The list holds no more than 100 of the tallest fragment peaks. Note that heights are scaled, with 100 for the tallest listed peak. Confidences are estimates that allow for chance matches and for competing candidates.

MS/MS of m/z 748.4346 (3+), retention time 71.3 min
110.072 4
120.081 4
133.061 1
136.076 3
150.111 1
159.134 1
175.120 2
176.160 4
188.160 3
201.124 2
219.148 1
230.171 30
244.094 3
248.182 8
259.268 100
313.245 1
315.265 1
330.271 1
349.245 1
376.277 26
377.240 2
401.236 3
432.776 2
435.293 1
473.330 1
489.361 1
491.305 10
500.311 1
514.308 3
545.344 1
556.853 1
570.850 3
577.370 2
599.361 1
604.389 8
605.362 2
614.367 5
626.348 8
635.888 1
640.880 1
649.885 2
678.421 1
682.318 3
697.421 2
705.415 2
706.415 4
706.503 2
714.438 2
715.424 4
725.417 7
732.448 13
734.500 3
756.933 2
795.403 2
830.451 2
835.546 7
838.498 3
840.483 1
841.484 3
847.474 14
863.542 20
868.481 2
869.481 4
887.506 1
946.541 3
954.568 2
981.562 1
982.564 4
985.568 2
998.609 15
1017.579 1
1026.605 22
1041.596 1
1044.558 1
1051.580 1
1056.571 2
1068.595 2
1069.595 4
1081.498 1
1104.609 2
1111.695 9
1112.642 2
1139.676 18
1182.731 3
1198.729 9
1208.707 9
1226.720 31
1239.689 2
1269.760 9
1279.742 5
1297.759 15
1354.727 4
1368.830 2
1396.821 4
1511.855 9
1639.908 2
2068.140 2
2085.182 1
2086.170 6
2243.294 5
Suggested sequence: [TMT6plex]-FK[TMT6plex]EYLSAVN[Deamidated]QLDK[TMT6plex]
Match confidence: 0.99
Elemental formula: C95[13C]12H170N19[15N]3O29; Calculated monoisotopic mass: 2242.2818 Da; Mass error: +0.1 ppm; Matched intensity: 53%; Bond coverage: 12 of 12; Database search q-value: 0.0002; From protein: Aldo-keto reductase YhdN (yhdN, P80874); Protein positions: 238-250; Neutral mass: 2242.282 Da
Assigned peaks: b6 1226.720; cleaved tag 230.171; y1 376.277; b4 1026.605; b3 863.542; b7 1297.759; a4 998.609; y5 847.474; y4 732.448; y2 491.305; a7 1269.760; b6-H2O 1208.707; a6 1198.729; b9 1511.855; y3 604.389; a3 835.546; p 2243.294; b7-H2O 1279.742; b8 1396.821; y4-NH3 715.424; immonium F 120.081; int. N[Deamidated]Q 244.094; b2 734.500; immonium Y 136.076; y6 946.541; b10 1639.908; b1 377.240; y8 1104.609; y5-NH3 830.451; int. LS 201.124; b11-NH3 2+ 868.481; a8 1368.830; a2 706.503; y4-H2O 714.438; a1 349.245; y7 1017.579

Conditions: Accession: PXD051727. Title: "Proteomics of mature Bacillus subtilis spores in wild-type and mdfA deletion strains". Organism(s): Bacillus subtilis PY79. The sample: strain: PY79; material: mature spores; extract: high pH reversed-phase peptide fraction; fraction: 5. Peptides were generated by digestion with trypsin. The peptides were measured on Orbitrap Fusion.